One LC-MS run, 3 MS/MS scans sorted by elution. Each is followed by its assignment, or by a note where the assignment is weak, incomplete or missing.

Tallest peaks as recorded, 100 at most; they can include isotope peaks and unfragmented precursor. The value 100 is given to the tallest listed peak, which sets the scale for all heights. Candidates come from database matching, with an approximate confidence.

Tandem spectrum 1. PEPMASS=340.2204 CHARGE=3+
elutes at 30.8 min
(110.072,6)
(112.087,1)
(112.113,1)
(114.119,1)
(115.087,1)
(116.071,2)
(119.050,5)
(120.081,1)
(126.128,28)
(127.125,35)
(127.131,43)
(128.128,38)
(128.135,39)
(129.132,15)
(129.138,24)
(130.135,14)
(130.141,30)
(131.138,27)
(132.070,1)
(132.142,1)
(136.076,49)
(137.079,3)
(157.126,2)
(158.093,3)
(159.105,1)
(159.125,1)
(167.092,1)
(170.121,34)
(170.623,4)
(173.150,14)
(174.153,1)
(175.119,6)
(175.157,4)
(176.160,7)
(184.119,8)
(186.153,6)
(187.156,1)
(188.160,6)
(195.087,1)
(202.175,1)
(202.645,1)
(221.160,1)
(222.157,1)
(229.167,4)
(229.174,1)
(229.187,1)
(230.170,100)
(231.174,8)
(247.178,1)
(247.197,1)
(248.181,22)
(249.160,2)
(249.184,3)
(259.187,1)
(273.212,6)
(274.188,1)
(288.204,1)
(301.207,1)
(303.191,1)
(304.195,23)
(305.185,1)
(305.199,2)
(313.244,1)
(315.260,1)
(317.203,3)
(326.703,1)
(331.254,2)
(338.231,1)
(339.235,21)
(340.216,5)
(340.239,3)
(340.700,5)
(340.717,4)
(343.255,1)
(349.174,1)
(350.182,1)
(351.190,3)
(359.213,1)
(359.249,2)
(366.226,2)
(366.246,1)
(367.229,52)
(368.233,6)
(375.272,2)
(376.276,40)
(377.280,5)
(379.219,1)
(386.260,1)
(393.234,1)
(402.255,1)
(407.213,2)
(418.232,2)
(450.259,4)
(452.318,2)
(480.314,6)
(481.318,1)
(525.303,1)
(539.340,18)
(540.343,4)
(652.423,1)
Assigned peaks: none made
Sequences that fit: no reliable match
Precursor neutral mass: 1017.639 Da

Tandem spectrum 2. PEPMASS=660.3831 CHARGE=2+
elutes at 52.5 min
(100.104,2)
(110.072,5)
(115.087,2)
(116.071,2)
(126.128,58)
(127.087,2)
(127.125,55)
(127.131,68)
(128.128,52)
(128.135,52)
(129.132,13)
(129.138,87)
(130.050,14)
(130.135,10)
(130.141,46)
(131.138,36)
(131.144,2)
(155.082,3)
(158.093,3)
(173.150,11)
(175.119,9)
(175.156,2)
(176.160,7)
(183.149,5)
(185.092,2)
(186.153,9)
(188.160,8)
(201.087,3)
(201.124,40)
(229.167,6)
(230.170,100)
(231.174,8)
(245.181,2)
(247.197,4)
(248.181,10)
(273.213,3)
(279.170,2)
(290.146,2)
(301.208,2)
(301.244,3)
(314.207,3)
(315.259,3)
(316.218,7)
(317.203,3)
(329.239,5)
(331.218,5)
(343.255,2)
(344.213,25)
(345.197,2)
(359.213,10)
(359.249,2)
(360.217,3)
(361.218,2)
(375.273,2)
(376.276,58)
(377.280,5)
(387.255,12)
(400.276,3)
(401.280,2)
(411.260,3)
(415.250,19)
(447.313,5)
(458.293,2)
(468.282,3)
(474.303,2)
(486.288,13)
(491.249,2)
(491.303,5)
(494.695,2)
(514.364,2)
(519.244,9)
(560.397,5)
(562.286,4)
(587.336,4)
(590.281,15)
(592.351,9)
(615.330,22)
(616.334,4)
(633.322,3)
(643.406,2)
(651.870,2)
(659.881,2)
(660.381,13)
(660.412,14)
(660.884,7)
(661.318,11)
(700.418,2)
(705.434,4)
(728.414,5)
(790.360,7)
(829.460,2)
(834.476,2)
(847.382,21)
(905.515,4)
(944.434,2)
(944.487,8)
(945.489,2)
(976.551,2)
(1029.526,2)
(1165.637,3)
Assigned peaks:
126.128 → tag reporter
127.125 → tag reporter
127.131 → tag reporter
128.128 → tag reporter
128.135 → tag reporter
129.132 → tag reporter
129.138 → tag reporter
130.135 → tag reporter
130.141 → tag reporter
131.138 → tag reporter
131.144 → tag reporter
230.170 → intact tag
231.174 → intact tag iso1
344.213 → y4-H2O++
359.249 → y1-NH3+
376.276 → y1+
377.280 → y1+ iso1
458.293 → a3+
468.282 → b3-H2O+
486.288 → b3+
587.336 → a4+
592.351 → y3+
615.330 → b4+
616.334 → b4+ iso1
651.870 → precursor-NH3++
660.381 → precursor++
660.884 → precursor++ iso1
700.418 → a5+
705.434 → y4+
728.414 → b5+
834.476 → y5+
944.487 → b7+
945.489 → b7+ iso1
Sequences that fit: {"[TMT6plex]-QAGEISEK[TMT6plex]": "35%", "[TMT6plex]-QGAEISEK[TMT6plex]": "15%"}
The peaks leave doubt about the order of one residue pair.
Precursor neutral mass: 1318.752 Da

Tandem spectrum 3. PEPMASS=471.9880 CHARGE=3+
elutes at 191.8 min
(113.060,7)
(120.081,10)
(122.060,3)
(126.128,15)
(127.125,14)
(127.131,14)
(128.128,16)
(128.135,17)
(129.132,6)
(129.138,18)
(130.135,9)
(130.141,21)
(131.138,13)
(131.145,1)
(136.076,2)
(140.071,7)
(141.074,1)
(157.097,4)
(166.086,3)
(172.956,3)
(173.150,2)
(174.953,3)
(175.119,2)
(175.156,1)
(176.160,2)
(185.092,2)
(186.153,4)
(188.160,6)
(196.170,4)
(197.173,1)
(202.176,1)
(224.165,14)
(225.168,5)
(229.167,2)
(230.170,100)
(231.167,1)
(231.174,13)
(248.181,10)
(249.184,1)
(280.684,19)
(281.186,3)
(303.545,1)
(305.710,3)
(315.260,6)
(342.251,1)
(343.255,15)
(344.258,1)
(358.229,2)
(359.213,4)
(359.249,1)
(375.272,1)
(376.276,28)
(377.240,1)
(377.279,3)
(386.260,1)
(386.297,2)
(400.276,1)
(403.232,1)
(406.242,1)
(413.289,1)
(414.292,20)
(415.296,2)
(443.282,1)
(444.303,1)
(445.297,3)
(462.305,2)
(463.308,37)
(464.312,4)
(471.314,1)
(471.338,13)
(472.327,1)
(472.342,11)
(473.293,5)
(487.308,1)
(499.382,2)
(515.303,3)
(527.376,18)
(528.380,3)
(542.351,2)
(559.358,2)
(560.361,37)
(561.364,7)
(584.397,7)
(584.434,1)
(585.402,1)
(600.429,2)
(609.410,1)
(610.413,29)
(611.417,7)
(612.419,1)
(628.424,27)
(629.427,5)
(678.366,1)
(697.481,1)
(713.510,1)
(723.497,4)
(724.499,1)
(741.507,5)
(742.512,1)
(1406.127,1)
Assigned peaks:
126.128 → tag reporter
127.125 → tag reporter
127.131 → tag reporter
128.128 → tag reporter
128.135 → tag reporter
129.132 → tag reporter
129.138 → tag reporter
130.135 → tag reporter
130.141 → tag reporter
131.138 → tag reporter
131.145 → tag reporter
157.097 → PS-CO internal
185.092 → PS internal
230.170 → intact tag
231.174 → intact tag iso1
280.684 → y3++
281.186 → y3++ iso1
315.260 → a1+
343.255 → b1+
344.258 → b1+ iso1
359.249 → y1-NH3+
376.276 → y1+
377.279 → y1+ iso1
386.297 → a2+
414.292 → b2+
415.296 → b2+ iso1
445.297 → y2-H2O+
463.308 → y2+
464.312 → y2+ iso1
499.382 → a3+
527.376 → b3+
528.380 → b3+ iso1
542.351 → y3-H2O+
560.361 → y3+
561.364 → y3+ iso1
600.429 → a4+
610.413 → b4-H2O+
611.417 → b4-H2O+ iso1
612.419 → b4-H2O+ iso2
628.424 → b4+
629.427 → b4+ iso1
713.510 → a5+
723.497 → b5-H2O+
724.499 → b5-H2O+ iso1
741.507 → b5+
742.512 → b5+ iso1
Sequences that fit: {"[TMT6plex]-IALTLLPSK[TMT6plex]": "99%"}
Precursor mass error: +3.5 ppm; Precursor neutral mass: 1412.942 Da

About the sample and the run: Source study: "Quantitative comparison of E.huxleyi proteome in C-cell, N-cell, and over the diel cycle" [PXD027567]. Biological source: Emiliania huxleyi. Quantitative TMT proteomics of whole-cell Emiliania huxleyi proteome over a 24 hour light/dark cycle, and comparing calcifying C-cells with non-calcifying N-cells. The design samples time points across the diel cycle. Digest: trypsin. Mass spectrometer: Q Exactive HF. Fragmentation method: HCD.